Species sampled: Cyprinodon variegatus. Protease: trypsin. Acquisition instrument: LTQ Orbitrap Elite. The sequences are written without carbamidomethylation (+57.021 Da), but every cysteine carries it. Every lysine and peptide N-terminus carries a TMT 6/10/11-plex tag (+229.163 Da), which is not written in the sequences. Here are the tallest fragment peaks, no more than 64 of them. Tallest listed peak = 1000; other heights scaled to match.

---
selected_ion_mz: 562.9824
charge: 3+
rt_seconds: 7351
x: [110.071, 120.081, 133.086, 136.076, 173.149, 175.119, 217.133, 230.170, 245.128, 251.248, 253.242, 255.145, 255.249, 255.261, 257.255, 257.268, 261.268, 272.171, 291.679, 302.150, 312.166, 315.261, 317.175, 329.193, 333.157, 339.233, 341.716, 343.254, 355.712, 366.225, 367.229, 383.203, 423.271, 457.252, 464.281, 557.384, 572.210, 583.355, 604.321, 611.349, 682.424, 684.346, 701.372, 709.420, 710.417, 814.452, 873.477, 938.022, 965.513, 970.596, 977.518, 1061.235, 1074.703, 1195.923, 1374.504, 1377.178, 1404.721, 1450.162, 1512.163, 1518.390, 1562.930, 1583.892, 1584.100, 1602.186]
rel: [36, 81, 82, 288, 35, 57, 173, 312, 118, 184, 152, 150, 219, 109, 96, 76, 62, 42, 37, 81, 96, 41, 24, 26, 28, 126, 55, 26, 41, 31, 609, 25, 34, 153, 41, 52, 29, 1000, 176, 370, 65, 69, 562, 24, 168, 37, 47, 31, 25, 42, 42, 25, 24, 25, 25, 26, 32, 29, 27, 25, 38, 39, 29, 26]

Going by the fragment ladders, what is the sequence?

The precursor m/z of 562.9824 at charge 3+ translates to a neutral mass of 1685.925 Da.

For the y series, read from the C-terminus and start from water plus a proton (19.018):
y1 175.119: +156.101 = R
y2 272.171: +97.052 = P
y3 329.193: +57.022 = G
y? 457.252: +128.059 = a gap consistent with Q, or A + G
y? 604.321: +147.069 = F
y? 701.372: +97.051 = P
y? 814.452: +113.080 = L/I
y? 977.518: +163.066 = Y
From the end of the y ladder to the whole peptide (MH+): 709.41 = an unresolved gap

The b ladder begins at 1.007 (a proton) and is read from the N-terminus:
b1 367.229: +366.222 = H with the terminal +229.16
b2 464.281: +97.052 = P
b3 611.349: +147.068 = F
b4 710.417: +99.068 = V
b5 873.477: +163.060 = Y

These steps get as far as HPFVYLPF<128.059>GPR, leaving the gaps open. L = Leu or Ile.

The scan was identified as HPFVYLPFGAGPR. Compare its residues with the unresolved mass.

128.059 Da is GA, whose residues add up to 128.059.
Calculated mass 1685.924 Da; observed 1685.925 Da.

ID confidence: firm, 99%
Peak annotations:
110.07: H immonium
120.08: F immonium
136.08: Y immonium
175.12: y1+
217.13: int. PF-CO
230.17: tag ion
245.13: int. PF
255.15: y2-NH3+
272.17: y2+
302.15: int. PFG
312.17: y3-NH3+
329.19: y3+
333.16: int. FGAG
339.23: a1+
355.71: b4++
367.23: b1+
383.20: y4-NH3+
457.25: y5+
464.28: b2+
583.36: a3+
604.32: y6+
611.35: b3+
682.42: a4+
684.35: y7-NH3+
701.37: y7+
710.42: b4+
814.45: y8+
873.48: b5+
977.52: y9+